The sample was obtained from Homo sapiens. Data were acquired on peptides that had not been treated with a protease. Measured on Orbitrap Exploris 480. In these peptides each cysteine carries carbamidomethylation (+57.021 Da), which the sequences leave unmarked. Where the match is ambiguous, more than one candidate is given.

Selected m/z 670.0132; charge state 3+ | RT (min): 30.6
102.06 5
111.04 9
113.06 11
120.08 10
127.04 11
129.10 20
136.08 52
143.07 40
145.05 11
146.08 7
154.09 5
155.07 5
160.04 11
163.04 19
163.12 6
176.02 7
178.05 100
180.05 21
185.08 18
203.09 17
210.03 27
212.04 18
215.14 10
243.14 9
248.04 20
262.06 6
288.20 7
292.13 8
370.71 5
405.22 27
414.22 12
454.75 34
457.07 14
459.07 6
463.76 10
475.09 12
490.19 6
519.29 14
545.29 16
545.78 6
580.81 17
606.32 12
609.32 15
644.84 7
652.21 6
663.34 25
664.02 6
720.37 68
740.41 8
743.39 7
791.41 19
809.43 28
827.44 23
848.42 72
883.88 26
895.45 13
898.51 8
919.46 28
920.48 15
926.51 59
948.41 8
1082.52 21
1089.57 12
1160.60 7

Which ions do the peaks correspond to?
848.42 y10; 720.37 y8; 926.51 b10; 136.08 immonium Y; 454.75 b10-H2O++; 919.46 y11; 809.43 b9-H2O; 405.22 b9-H2O++; 663.34 y7; 827.44 b9; 1082.52 y12; 791.41 y9; 580.81 b12++; 545.29 b11++; 609.32 b13++; 519.29 y5; 895.45 b20++; 1089.57 b11; 414.22 b9++; 606.32 y6; 463.76 b10++; 740.41 b8; 898.51 a10; 292.13 YAG internal; 644.84 b14++; 1160.60 b12; 664.02 prec-H2O+++; 370.71 b8++

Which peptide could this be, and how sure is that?
1. ARPVSSAASVYAGAGGSGSRIS (0.99)

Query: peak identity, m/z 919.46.
m/z 919.46 is assigned as y11, that is, the last 11 residues (AGAGGSGSRIS), charge 1+.